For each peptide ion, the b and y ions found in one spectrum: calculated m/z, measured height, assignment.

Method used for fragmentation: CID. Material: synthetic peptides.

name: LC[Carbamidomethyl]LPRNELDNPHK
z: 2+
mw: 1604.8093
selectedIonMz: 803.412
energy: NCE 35
peak_list:
  274.122: 3  # b2
  284.172: 12  # y2
  381.224: 8  # y3
  387.206: 3  # b3
  442.226: 1  # b7^2
  495.267: 28  # y4
  498.768: 4  # b8^2
  556.282: 1  # b9^2
  561.786: 2  # y9^2
  610.294: 9  # y5
  613.303: 8  # b10^2
  640.360: 5  # b5
  661.830: 3  # b11^2
  666.855: 3  # y11^2
  723.378: 6  # y6
  730.359: 22  # b12^2
  746.870: 10  # y12^2
  754.403: 4  # b6
  852.421: 1  # y7
  883.445: 6  # b7
  966.464: 1  # y8
  996.530: 6  # b8
  1111.556: 100  # b9
  1219.618: 4  # y10
  1225.599: 39  # b10
  1322.652: 3  # b11
  1459.711: 4  # b12

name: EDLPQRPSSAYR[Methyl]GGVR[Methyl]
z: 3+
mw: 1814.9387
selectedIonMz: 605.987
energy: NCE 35
peak_list:
  402.246: 25  # y4
  505.749: 25  # b9^2
  539.294: 100  # y10^2
  814.413: 50  # b15^2
  843.955: 25  # y15^2

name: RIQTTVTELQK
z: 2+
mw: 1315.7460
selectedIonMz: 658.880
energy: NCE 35
peak_list:
  275.171: 8  # y2
  388.255: 23  # y3
  398.251: 6  # b3
  400.735: 4  # b7^2
  465.256: 3  # b8^2
  499.299: 7  # b4
  517.298: 6  # y4
  521.798: 2  # b9^2
  585.828: 1  # b10^2
  600.346: 11  # b5
  618.346: 15  # y5
  699.415: 33  # b6
  717.414: 4  # y6
  800.462: 20  # b7
  818.462: 3  # y7
  919.509: 3  # y8
  929.505: 100  # b8
  1042.589: 64  # b9
  1160.652: 3  # y10
  1170.648: 49  # b10

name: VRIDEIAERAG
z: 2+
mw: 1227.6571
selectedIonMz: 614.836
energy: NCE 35
peak_list:
  252.132: 1  # y5^2
  256.177: 13  # b2
  303.178: 22  # y3
  307.169: 1  # b5^2
  308.674: 1  # y6^2
  369.261: 7  # b3
  373.196: 3  # y7^2
  399.229: 2  # b7^2
  430.709: 6  # y8^2
  432.220: 6  # y4
  463.751: 4  # b8^2
  484.288: 100  # b4
  487.251: 4  # y9^2
  503.257: 23  # y5
  541.801: 48  # b9^2
  565.302: 11  # y10^2
  577.320: 15  # b10^2
  616.341: 1  # y6
  726.414: 27  # b6
  745.384: 94  # y7
  797.452: 31  # b7
  860.411: 24  # y8
  926.494: 41  # b8
  973.495: 45  # y9

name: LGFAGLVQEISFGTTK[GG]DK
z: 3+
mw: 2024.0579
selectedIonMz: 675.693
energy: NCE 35
peak_list:
  262.140: 2  # y2
  318.181: 6  # b3
  389.218: 7  # b4
  446.240: 4  # b5
  455.735: 3  # y7^2
  499.251: 5  # y8^2
  504.278: 4  # y3
  555.793: 2  # y9^2
  559.324: 10  # b6
  605.325: 6  # y4
  658.392: 7  # b7
  684.344: 3  # y11^2
  706.373: 6  # y5
  733.878: 28  # y12^2
  763.394: 19  # y6
  786.451: 3  # b8
  790.420: 14  # y13^2
  818.931: 100  # y14^2
  854.449: 27  # y15^2
  910.463: 7  # y7
  915.493: 7  # b9
  927.983: 15  # y16^2
  939.983: 1  # b17^2
  956.494: 14  # y17^2
  997.495: 11  # y8
  1028.578: 4  # b10
  1110.579: 1  # y9
  1115.609: 3  # b11

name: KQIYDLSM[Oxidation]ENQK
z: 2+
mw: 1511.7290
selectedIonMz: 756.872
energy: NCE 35
peak_list:
  257.161: 8  # b2
  275.171: 4  # y2
  370.245: 23  # b3
  389.214: 22  # y3
  433.208: 2  # y7^2
  490.721: 1  # y8^2
  498.247: 5  # b8^2
  518.257: 15  # y4
  533.308: 23  # b4
  572.253: 5  # y9^2
  619.790: 3  # b10^2
  628.795: 6  # y10^2
  648.335: 79  # b5
  665.292: 20  # y5
  683.819: 92  # b11^2
  692.824: 29  # y11^2
  761.419: 8  # b6
  848.451: 17  # b7
  865.408: 97  # y7
  980.435: 70  # y8
  995.487: 11  # b8
  1124.529: 24  # b9
  1143.499: 100  # y9
  1238.572: 16  # b10
  1256.583: 85  # y10
  1366.631: 20  # b11
  1384.641: 39  # y11